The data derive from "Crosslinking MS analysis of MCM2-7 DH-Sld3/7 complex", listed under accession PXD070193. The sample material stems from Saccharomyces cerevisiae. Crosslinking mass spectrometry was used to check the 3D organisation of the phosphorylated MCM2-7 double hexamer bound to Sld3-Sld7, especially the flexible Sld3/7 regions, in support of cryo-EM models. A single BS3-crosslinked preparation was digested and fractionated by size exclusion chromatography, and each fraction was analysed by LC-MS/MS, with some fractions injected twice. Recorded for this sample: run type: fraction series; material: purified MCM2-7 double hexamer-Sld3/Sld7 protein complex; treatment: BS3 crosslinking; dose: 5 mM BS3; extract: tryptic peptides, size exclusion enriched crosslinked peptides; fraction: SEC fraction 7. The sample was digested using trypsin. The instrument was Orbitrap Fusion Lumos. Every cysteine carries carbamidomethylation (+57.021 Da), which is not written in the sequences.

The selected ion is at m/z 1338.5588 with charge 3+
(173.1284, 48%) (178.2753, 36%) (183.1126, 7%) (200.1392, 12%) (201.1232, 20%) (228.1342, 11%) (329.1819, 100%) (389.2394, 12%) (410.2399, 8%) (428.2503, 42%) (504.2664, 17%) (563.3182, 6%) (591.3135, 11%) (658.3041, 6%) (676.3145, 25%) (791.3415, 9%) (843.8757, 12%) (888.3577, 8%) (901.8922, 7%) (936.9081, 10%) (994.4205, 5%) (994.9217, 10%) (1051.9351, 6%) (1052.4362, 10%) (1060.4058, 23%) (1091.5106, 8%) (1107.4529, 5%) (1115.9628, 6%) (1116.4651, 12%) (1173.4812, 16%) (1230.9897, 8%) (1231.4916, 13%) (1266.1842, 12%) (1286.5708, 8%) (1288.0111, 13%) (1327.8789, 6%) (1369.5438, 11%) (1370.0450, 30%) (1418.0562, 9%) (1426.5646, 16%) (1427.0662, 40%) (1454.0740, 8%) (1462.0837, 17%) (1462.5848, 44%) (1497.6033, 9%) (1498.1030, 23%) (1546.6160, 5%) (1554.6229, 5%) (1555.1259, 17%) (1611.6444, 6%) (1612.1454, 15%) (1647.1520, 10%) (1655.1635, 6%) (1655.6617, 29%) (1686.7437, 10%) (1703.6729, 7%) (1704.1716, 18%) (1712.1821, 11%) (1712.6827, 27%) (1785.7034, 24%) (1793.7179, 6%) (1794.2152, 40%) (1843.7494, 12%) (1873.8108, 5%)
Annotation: 329.1819 = b3, 173.1284 = a2, 1462.5848 = y26++ isotope, 428.2503 = b4, 1427.0662 = y25++ isotope, 1370.0450 = y24++ isotope, 1712.6827 = y31++ isotope, 676.3145 = y6, 1498.1030 = y27++ isotope, 1060.4058 = y10, 201.1232 = b2, 1704.1716 = y31-NH3++ isotope, 1555.1259 = y28++ isotope, 504.2664 = y4, 1462.0837 = y26++, 1173.4812 = y11, 1426.5646 = y25++, 1612.1454 = y29++ isotope, 1288.0111 = y23++, 1231.4916 = y22++ isotope, 1116.4651 = y20++ isotope, 200.1392 = int(QV-CO), 389.2394 = y3, 843.8757 = y15++, 228.1342 = int(QV), 1369.5438 = y24++, 1712.1821 = y31++, 591.3135 = b5, 1052.4362 = y19++ isotope, 994.9217 = y18++ isotope, 1686.7437 = y15, 936.9081 = y17++, 791.3415 = y7, 1497.6033 = y27++, 1418.0562 = y25-NH3++, 1091.5106 = b10, 1286.5708 = y12, 888.3577 = y8, 410.2399 = b4-H2O, 1230.9897 = y22++, 1703.6729 = y31-NH3++, 183.1126 = b2-H2O, 1655.1635 = y30++, 1793.7179 = y32++, 658.3041 = y6-H2O, 1115.9628 = y20++, 1611.6444 = y29++, 563.3182 = a5, 1051.9351 = y19++, 1107.4529 = y20-NH3++, 1554.6229 = y28++, 994.4205 = y18++
Proposed sequence: SIQVYNSNNAANYNDDQDDADERDLLGDD(-h2o)DGDDLEK - 75% or SIQVYNSNNAANYNDDQDDADERDLLGD(-h2o)DDGDDLEK - 10%
Observed mass: 4012.655 Da